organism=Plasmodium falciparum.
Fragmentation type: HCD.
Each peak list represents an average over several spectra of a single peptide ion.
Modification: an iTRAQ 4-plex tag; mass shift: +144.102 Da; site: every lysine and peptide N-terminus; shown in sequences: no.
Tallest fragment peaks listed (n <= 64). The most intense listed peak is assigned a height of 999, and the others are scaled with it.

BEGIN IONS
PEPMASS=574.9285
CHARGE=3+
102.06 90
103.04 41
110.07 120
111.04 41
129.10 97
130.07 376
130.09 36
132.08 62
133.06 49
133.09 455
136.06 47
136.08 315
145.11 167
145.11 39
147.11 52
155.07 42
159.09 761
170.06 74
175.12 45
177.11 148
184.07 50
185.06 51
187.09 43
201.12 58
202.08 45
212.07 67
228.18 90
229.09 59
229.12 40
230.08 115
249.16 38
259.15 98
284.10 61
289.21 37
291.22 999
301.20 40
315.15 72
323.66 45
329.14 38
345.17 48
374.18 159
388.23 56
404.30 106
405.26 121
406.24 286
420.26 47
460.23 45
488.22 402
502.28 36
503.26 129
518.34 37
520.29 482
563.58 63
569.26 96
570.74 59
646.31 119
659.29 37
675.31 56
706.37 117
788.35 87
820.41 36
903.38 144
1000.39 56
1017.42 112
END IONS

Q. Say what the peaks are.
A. 291.22 is y1, 406.24 is y2, 520.29 is y3, 706.37 is y4, 820.41 is y5, 675.31 is y9^2, 259.15 is b1, 374.18 is b2, 488.22 is b3, 788.35 is b5, 903.38 is b6, 1017.42 is b7, 388.23 is y2-H2O, 502.28 is y3-H2O, 503.26 is y3-NH3, 345.17 is y4-NH3^2, 1000.39 is b7-NH3, 460.23 is a3, 569.26 is parent-NH3^3, 202.08 is int DN-CO, 230.08 is int DN, 159.09 is immonium W, 145.11 is intact tag

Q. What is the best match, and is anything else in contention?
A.
#1 NDNWNDNWNDK, confident